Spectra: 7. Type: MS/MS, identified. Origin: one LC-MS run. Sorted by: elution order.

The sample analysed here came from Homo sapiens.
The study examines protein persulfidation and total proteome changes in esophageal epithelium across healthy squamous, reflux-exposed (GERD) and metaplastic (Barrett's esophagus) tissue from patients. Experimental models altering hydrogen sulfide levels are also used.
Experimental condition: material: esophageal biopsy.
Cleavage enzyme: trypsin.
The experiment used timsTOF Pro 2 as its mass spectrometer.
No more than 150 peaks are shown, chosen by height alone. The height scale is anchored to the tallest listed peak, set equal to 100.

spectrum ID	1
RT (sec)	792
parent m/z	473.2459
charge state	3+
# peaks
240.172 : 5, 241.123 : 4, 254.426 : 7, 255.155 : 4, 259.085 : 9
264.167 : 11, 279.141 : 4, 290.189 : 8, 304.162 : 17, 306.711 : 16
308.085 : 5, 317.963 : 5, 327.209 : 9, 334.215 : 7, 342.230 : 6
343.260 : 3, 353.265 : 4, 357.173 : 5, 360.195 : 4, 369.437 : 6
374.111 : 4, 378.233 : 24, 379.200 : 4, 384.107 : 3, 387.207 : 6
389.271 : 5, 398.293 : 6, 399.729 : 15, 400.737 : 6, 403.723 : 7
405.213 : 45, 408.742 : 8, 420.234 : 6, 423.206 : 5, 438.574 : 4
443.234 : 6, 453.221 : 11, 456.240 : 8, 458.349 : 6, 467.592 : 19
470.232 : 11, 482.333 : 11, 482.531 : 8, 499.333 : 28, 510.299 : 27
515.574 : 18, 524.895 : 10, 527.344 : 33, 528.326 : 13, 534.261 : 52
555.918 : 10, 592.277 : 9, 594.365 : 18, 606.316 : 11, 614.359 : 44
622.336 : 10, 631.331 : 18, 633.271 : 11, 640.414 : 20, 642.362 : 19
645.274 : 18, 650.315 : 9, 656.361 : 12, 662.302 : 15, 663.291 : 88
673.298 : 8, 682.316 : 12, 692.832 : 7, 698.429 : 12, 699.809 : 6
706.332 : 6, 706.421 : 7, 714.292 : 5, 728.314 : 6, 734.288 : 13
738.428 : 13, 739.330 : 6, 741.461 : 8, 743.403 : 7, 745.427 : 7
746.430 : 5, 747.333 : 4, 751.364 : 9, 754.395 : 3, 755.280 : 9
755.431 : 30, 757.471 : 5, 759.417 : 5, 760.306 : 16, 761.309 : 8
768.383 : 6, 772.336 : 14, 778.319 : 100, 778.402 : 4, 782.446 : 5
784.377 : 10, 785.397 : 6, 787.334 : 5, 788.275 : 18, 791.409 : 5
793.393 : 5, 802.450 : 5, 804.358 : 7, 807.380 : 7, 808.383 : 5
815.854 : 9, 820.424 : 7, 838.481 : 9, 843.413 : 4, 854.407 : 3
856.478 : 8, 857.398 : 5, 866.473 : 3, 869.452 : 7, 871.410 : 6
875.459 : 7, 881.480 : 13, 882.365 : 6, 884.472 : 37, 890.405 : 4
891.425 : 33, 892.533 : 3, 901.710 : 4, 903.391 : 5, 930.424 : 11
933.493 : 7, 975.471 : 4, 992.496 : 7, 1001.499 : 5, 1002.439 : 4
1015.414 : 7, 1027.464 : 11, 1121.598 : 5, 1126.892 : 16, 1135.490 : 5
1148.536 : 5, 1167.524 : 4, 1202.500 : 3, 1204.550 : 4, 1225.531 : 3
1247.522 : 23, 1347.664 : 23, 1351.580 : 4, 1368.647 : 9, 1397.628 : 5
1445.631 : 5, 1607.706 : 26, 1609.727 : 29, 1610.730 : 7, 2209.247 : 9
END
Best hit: IRKELDEETER - 0.99
Formula: C58H100N18O23
Source protein: Periplakin (PPL, O60437)
Taxon: Homo sapiens
Matched peaks: b4++ = 264.167; y2 = 304.162; b3 = 398.293; y3 = 405.213; b4-NH3 = 510.299; y4 = 534.261; b5 = 640.414; y5-H2O = 645.274; y5 = 663.291; b6-NH3 = 738.428; b6 = 755.431; y6-H2O = 760.306; y6-H2O iso1 = 761.309; y6 = 778.319; b7-H2O = 866.473; b7 = 884.472; y8-H2O = 1002.439; y9 = 1148.536

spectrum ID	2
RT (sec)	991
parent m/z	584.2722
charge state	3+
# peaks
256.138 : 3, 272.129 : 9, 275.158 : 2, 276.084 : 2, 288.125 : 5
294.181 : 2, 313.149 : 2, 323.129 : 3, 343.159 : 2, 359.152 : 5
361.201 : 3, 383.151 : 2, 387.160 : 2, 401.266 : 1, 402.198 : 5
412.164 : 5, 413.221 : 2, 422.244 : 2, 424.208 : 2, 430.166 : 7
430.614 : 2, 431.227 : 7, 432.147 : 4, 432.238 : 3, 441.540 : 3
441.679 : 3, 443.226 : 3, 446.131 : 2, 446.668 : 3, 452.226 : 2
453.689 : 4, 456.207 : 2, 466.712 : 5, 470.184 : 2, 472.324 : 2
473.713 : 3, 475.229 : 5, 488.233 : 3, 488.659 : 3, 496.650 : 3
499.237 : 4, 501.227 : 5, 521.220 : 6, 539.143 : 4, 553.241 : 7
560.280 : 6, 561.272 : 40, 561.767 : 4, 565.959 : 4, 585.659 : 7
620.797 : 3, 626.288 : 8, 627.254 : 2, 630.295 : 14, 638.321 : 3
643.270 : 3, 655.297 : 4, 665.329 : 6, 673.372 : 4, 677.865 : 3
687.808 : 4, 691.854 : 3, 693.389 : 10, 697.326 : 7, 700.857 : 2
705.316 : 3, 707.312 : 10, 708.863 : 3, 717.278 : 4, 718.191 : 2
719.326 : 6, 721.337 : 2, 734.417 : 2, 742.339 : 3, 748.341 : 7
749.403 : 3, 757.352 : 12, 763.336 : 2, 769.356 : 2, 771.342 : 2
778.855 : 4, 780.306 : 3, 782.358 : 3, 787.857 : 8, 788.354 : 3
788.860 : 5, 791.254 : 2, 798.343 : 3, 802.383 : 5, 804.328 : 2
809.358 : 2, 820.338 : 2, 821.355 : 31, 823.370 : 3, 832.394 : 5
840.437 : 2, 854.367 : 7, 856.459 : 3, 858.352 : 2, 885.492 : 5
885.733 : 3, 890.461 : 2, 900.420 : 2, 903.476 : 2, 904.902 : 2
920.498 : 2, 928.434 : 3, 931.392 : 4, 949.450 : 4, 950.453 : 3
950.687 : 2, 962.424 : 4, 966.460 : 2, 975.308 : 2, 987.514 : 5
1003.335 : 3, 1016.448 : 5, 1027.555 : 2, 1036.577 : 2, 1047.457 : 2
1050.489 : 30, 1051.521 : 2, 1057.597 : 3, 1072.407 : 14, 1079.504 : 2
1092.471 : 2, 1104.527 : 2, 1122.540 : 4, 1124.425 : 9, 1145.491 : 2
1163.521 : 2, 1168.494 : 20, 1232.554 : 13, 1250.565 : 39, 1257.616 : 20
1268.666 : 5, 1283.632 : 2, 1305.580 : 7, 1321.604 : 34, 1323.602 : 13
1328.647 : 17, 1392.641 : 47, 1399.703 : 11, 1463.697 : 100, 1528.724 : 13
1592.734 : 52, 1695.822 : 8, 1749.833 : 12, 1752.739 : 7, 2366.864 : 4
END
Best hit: SAEAAAEATKNM(ox)EAGAGR - 0.99
Formula: C68H115N23O29S
Source protein: Triokinase/FMN cyclase (TKFC, Q3LXA3)
Taxon: Homo sapiens
Matched peaks: y6-NH3++ = 272.129; internal AEAA = 343.159; b4 = 359.152; y5 = 431.227; y9-CH4SO++ = 443.226; y9-NH3++ = 466.712; y9++ = 475.229; b6 = 501.227; y6 = 560.280; y11++ = 561.272; b14-NH3++ = 687.808; y7 = 707.312; y8-CH4SO = 757.352; y16-H2O++ = 787.857; y16-H2O++ iso1 = 788.354; y8-NH3 = 804.328; y8 = 821.355; y17-H2O++ = 823.370; y17++ = 832.394; y9 = 949.450; y9 iso1 = 950.453; y10 = 1050.489; y11-NH3 = 1104.527; y12-H2O = 1232.554; y12 = 1250.565; y13-CH4SO = 1257.616; y13 = 1321.604; y14-CH4SO = 1328.647; y14 = 1392.641; y15 = 1463.697; y16-CH4SO = 1528.724; y16 = 1592.734

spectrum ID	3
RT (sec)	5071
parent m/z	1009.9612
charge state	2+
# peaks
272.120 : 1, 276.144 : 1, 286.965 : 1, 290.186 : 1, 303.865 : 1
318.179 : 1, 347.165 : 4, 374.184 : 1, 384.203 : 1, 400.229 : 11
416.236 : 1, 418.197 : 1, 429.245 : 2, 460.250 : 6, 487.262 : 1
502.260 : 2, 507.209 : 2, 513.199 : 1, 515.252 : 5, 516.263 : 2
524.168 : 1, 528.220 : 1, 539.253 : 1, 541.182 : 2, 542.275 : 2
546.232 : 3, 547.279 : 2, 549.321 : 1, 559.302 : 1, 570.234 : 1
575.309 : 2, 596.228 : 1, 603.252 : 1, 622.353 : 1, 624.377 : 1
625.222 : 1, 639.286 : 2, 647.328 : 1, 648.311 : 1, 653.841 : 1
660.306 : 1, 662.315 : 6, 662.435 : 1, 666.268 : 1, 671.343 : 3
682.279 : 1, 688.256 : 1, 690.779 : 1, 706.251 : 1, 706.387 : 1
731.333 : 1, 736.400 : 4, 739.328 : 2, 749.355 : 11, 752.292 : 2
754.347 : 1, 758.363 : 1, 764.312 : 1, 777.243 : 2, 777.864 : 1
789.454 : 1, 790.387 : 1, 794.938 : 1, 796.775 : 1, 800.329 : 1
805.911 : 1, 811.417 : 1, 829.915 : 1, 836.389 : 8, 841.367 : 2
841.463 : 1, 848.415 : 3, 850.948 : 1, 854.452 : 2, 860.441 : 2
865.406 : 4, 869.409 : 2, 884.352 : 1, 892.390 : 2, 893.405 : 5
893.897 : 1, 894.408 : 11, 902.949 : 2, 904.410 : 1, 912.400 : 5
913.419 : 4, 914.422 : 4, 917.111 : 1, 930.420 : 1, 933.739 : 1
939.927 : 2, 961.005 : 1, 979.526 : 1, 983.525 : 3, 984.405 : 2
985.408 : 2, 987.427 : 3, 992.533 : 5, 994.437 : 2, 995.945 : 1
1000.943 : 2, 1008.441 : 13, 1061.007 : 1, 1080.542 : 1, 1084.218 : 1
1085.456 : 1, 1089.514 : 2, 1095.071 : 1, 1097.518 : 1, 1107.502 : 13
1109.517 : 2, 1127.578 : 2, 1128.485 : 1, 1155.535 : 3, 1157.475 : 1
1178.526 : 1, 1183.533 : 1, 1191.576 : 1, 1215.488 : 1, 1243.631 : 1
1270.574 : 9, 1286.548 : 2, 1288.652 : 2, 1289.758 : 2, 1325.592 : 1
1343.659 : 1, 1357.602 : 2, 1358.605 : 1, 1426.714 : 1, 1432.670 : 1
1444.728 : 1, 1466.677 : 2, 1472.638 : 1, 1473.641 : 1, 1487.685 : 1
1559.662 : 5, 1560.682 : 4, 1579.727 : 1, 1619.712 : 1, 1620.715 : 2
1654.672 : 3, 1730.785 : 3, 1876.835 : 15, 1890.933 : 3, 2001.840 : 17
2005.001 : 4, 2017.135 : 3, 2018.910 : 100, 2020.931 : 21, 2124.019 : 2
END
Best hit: AAFGISDSYVDGSSFDPQR - 0.99
Formula: C88H127N23O32
Source protein: Serine/arginine repetitive matrix protein 2 (SRRM2, Q9UQ35)
Taxon: Homo sapiens
Matched peaks: internal FGI = 318.179; b4 = 347.165; y3 = 400.229; b5 = 460.250; y4 = 515.252; b6 = 547.279; b7 = 662.315; b8-H2O = 731.333; b8 = 749.355; y7 = 836.389; y8 = 893.405; b9-H2O = 894.408; b9 = 912.400; y17-NH3++ = 930.420; prec-H2O++ = 1000.943; y10-H2O = 1089.514; y10 = 1107.502; a12 = 1155.535; b12 = 1183.533; b13 = 1270.574; b14 = 1357.602; b14 iso1 = 1358.605; y13 = 1472.638; y13 iso1 = 1473.641; y14 = 1559.662; b16 = 1619.712; b16 iso1 = 1620.715; y17 = 1876.835; prec = 2018.910

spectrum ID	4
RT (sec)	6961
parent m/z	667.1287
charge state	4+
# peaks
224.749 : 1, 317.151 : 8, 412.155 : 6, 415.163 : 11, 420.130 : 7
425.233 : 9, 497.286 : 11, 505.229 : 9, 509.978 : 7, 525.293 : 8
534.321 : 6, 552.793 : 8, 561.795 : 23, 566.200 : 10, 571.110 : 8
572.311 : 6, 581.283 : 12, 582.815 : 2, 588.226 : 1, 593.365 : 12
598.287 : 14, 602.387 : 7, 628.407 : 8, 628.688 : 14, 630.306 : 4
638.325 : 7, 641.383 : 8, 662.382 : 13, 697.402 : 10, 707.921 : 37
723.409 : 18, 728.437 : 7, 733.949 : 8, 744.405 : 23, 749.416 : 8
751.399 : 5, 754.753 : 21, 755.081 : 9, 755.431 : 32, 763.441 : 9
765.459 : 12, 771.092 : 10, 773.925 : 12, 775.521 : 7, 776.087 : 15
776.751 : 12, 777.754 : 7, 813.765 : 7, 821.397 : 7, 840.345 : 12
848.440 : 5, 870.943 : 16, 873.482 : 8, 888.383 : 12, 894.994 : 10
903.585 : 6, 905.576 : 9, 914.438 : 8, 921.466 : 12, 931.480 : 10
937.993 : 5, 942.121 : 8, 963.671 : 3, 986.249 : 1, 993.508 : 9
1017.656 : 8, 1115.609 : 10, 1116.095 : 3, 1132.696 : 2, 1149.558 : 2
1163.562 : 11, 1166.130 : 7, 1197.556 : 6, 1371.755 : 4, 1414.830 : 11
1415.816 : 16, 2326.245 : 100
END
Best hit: IILPPEKELAM(ox)PGEDLKFNLILR - 0.90
Formula: C123H205N29O34S
Source protein: Elongation factor Tu, mitochondrial (TUFM, P49411)
Taxon: Homo sapiens
Matched peaks: y5 = 628.407; y20+++ = 776.087; y21+++ = 813.765; y15++ = 873.482; y7 = 903.585; y16++ = 937.993; y12 = 1414.830; y20 = 2326.245

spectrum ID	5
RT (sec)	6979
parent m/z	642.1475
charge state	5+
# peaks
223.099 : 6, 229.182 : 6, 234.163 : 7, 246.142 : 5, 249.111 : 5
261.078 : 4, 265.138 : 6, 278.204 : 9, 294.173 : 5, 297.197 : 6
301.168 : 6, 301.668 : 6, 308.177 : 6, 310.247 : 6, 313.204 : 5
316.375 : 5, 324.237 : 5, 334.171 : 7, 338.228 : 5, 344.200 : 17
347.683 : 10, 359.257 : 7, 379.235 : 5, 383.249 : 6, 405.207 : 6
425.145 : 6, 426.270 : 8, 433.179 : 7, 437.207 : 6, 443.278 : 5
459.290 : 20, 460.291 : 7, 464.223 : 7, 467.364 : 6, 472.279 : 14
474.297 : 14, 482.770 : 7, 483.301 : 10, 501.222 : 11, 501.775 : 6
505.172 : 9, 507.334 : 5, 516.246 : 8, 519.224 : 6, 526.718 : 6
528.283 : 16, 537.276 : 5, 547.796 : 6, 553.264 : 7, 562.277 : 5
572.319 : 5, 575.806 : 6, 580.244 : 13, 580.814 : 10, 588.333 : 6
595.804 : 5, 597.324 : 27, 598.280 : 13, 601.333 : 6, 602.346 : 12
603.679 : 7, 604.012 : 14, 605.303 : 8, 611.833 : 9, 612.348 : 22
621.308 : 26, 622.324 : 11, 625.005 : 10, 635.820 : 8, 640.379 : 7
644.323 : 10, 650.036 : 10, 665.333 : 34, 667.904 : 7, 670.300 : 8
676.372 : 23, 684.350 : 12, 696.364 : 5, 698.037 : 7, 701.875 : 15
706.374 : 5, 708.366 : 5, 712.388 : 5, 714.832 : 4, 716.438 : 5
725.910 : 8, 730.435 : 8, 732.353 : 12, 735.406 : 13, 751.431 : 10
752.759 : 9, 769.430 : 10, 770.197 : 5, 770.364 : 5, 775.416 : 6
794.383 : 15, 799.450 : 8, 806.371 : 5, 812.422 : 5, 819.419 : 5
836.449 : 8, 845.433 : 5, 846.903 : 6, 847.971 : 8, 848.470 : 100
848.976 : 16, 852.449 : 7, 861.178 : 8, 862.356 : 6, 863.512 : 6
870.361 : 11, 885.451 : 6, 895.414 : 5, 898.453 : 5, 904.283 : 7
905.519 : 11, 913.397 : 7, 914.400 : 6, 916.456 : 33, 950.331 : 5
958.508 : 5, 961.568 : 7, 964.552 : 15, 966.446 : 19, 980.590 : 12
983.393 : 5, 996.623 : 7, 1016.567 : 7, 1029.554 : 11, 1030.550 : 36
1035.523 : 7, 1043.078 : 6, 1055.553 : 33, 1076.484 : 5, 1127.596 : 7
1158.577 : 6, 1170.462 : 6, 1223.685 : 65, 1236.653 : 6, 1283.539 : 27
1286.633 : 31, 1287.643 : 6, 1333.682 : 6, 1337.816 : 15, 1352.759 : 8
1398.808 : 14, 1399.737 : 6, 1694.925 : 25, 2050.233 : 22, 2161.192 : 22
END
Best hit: LKEFM(ox)PPGLQELIPFVKPAPIEQEPSKK - 0.90
Formula: C150H240N34O41S
Source protein: Serine--tRNA ligase, cytoplasmic (SARS1, P49591)
Taxon: Homo sapiens
Matched peaks: internal PAPI = 379.235; y4 = 459.290; y4 iso1 = 460.291; y9++ = 528.283; y5 = 588.333; b5-CH4SO = 601.333; internal PFVKPA = 640.379; b5 = 665.333; y12++ = 676.372; y13++ = 725.910; y14++ = 799.450; y7 = 845.433; y15++ = 847.971; b8-H2O = 898.453; b8 = 916.456; y8 = 958.508; y18-H2O++ = 1016.567; b9 = 1029.554; y9 = 1055.553; y11 = 1223.685; b11 = 1286.633; b11 iso1 = 1287.643; b12 = 1399.737; y15 = 1694.925; y19-NH3 = 2161.192

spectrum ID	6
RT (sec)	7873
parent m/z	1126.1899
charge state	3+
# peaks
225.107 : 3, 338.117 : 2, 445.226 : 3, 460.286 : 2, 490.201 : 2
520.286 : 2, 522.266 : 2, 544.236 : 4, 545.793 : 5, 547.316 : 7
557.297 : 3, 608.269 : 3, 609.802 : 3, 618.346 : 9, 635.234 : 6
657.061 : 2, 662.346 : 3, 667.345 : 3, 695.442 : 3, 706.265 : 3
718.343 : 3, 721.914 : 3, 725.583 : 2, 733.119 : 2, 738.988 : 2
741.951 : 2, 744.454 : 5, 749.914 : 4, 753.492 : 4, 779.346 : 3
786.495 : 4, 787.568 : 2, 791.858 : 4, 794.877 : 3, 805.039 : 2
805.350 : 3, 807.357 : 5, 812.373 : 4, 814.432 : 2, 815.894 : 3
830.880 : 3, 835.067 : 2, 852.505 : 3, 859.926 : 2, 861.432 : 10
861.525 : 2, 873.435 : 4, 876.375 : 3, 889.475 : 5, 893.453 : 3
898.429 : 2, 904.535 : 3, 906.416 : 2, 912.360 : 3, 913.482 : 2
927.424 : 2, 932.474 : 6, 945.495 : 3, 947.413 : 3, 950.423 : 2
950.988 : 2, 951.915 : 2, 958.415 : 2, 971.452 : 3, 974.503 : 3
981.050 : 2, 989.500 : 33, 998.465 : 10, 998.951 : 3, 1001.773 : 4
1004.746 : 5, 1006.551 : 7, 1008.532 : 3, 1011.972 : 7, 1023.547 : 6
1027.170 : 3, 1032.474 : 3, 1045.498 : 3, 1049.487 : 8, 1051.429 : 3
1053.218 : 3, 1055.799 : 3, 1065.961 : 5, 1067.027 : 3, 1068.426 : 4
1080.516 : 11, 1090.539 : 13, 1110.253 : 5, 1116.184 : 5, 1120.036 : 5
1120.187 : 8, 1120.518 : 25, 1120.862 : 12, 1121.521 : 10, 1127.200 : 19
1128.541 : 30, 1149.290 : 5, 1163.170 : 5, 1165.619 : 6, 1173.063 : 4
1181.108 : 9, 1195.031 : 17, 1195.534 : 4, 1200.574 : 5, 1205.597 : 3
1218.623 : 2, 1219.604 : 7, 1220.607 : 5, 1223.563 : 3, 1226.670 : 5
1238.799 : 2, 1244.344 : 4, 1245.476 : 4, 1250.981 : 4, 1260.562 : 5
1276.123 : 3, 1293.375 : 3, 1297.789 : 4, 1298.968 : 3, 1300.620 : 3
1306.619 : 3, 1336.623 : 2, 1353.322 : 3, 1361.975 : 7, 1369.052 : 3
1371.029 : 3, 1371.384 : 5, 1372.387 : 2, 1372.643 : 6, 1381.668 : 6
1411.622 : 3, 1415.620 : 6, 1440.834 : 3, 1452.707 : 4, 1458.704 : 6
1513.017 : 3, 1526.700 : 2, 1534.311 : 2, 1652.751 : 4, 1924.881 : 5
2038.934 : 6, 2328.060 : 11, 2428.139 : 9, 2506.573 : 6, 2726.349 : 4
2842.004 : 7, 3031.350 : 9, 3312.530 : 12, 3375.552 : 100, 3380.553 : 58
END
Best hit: LETTWM(ox)TAVGLSEM(ox)AAEAAYQTGADQASITAR - 0.90
Formula: C142H226N38O53S2
Source protein: Diablo IAP-binding mitochondrial protein (DIABLO, Q9NR28)
Taxon: Homo sapiens
Matched peaks: b4 = 445.226; y4 = 460.286; y5 = 547.316; y12++ = 609.802; y6 = 618.346; y14-NH3++ = 718.343; y8 = 861.432; y9 = 932.474; b8 = 950.423; y19++ = 971.452; y10 = 989.500; b9 = 1049.487; y11 = 1090.539; prec-H2O+++ = 1120.187; prec-NH3+++ = 1120.518; prec-NH3+++ iso1 = 1120.862; y12-H2O = 1200.574; b11 = 1219.604; b11 iso1 = 1220.607; b12 = 1306.619; y13 = 1381.668; y14 = 1452.707; y16 = 1652.751; b18 = 1924.881; y23 = 2328.060

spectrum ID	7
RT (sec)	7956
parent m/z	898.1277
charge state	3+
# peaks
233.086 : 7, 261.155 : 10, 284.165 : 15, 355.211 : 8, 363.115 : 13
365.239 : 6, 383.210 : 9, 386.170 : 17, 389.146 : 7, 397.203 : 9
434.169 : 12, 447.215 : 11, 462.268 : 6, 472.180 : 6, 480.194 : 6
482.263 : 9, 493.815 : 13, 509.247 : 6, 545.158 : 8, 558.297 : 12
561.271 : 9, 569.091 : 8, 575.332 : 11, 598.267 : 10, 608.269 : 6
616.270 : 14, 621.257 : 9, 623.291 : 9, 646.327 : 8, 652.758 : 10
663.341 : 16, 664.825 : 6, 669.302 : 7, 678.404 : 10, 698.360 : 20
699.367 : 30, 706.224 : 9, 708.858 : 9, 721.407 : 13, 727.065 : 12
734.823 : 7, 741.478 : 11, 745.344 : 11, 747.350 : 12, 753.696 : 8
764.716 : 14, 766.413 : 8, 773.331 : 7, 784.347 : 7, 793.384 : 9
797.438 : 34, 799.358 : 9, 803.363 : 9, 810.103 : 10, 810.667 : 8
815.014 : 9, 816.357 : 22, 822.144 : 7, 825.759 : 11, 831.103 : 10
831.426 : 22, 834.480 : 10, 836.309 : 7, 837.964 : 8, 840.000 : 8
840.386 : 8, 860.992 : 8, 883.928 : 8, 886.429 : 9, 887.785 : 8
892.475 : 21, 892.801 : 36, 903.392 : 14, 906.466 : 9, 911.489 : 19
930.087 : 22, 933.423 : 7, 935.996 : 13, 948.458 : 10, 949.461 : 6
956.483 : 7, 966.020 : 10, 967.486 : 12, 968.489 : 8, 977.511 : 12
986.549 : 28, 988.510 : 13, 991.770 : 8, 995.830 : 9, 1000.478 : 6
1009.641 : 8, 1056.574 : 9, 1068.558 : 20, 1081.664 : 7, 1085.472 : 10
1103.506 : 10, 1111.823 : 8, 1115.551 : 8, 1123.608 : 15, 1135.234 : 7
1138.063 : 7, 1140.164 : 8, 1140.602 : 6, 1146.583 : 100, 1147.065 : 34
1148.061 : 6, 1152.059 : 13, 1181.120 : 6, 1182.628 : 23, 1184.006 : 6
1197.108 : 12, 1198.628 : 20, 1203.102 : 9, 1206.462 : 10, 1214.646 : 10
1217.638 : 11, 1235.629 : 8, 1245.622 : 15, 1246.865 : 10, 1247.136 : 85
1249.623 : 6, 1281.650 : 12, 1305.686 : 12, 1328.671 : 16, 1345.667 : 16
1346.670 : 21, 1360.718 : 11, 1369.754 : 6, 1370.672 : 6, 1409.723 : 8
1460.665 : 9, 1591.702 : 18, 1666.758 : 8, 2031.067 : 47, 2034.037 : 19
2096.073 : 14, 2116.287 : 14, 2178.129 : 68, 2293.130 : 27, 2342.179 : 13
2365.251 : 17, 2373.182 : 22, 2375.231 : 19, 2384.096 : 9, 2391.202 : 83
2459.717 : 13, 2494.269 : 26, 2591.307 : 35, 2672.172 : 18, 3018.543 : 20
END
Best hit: TVTVNM(ox)TAWTIIYNGTLVHEVWK - 0.90
Formula: C124H190N30O35S
Source protein: Protein-glutamine gamma-glutamyltransferase E (TGM3, Q08188)
Taxon: Homo sapiens
Matched peaks: b3-H2O = 284.165; internal NM(ox)TA = 434.169; y11-NH3++ = 664.825; y5 = 698.360; b7-CH4SO = 699.367; b7-H2O = 745.344; y6 = 797.438; y21+++ = 831.426; b9-CH4SO = 956.483; b10-H2O = 1103.506; y19-NH3++ = 1138.063; y19++ = 1146.583; y10 = 1182.628; y11-NH3 = 1328.671; y11 = 1345.667; y11 iso1 = 1346.670; y17 = 2031.067; y18 = 2178.129; b21-H2O = 2342.179; y20-H2O = 2373.182; y20 = 2391.202; y22 = 2591.307